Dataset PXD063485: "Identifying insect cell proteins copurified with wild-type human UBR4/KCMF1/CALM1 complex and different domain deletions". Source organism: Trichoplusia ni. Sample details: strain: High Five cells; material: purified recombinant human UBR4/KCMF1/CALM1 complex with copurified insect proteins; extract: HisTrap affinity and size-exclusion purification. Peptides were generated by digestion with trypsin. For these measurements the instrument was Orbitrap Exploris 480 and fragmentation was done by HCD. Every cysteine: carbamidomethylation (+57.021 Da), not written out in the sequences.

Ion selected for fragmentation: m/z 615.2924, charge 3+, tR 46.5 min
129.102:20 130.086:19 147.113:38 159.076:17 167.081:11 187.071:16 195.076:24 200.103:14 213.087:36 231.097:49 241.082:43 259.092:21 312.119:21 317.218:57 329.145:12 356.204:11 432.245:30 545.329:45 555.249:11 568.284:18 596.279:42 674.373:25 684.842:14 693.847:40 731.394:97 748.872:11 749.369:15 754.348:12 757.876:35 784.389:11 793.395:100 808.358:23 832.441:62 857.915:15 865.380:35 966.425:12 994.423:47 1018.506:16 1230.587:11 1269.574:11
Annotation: {"147.113": "y1", "317.218": "y3", "432.245": "y4", "545.329": "y5", "674.373": "y6", "731.394": "y7", "832.441": "y8", "1018.506": "y10", "1230.587": "y12", "693.847": "y13^2", "757.876": "y14^2", "793.395": "y15^2", "857.915": "y16^2", "259.092": "b2", "129.102": "y1-H2O", "130.086": "y1-NH3", "684.842": "y13-H2O^2", "748.872": "y14-H2O^2", "749.369": "y14-NH3^2", "784.389": "y15-H2O^2", "241.082": "b2-H2O", "312.119": "b3-H2O", "596.279": "b5-H2O", "808.358": "b7-H2O", "865.380": "b8-H2O", "994.423": "b9-H2O", "231.097": "a2", "159.076": "int TG", "187.071": "int GE", "200.103": "int AQ", "213.087": "int PD", "329.145": "int EAQ", "356.204": "int AQR"}
Peptide matches:
1) EEAQRPDGETGELDGLK (confident, 99%)
Modifications: none
Intensity explained: 91%
Cleavages seen: 13 of 16
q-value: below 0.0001
Residues the ladder does not order: P6-D7, G8-E9, G15-L16